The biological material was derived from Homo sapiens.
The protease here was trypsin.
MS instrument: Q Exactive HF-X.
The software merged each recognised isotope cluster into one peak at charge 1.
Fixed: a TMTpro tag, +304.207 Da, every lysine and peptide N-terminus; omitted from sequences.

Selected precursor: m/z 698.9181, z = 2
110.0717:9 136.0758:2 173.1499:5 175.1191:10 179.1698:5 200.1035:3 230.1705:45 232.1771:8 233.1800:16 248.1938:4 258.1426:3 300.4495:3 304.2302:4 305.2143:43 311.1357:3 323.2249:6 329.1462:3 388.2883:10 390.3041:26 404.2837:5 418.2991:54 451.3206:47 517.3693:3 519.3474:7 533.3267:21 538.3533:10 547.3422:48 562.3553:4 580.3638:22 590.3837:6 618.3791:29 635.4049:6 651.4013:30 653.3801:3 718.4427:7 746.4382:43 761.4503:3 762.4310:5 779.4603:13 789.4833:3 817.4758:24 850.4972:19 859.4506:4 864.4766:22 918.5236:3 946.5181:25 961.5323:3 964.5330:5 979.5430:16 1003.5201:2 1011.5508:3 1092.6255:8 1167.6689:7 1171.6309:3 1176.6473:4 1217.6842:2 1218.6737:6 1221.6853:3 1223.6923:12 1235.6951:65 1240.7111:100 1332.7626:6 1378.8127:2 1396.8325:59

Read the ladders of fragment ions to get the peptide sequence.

Given a precursor m/z of 698.9181 and a charge of 2+, the neutral mass equals 1395.822 Da.

y series, C-terminal residue first, counted from water plus a proton (19.018):
y1 451.3206: +432.3028 = K(+304.21)
y2 580.3638: +129.0432 = E
y3 651.4013: +71.0375 = A
y4 779.4603: +128.0590 = Q
y5 850.4972: +71.0369 = A
y6 979.5430: +129.0458 = E
MH+ minus the last y ion: 417.29 = L/I with the terminal +304.21

b series, read from the N-terminus, beginning at a proton (1.007):
b1 418.2991: +417.2918 = L/I with the terminal +304.21
b2 547.3422: +129.0431 = E
b3 618.3791: +71.0369 = A
b4 746.4382: +128.0591 = Q
b5 817.4758: +71.0376 = A
b6 946.5181: +129.0423 = E
From the last b ion to the whole peptide (MH+, less water): 432.30 = K(+304.21)

Answer: the peptide is LEAQAEK, with calculated mass 1395.822 Da. Caveat: nothing in these steps tells L from I.

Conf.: 0.99
Assignments:
451.3206 y_1
580.3638 y_2
651.4013 y_3
779.4603 y_4
850.4972 y_5
979.5430 y_6
418.2991 b_1
547.3422 b_2
618.3791 b_3
746.4382 b_4
817.4758 b_5
946.5181 b_6
562.3553 y_2-H2O
761.4503 y_4-H2O
762.4310 y_4-NH3
961.5323 y_6-H2O
390.3041 a_1
519.3474 a_2
590.3837 a_3
718.4427 a_4
789.4833 a_5
918.5236 a_6
1396.8325 p
200.1035 internal AQ
311.1357 internal EAQ-H2O
329.1462 internal EAQ
305.2143 cleaved tag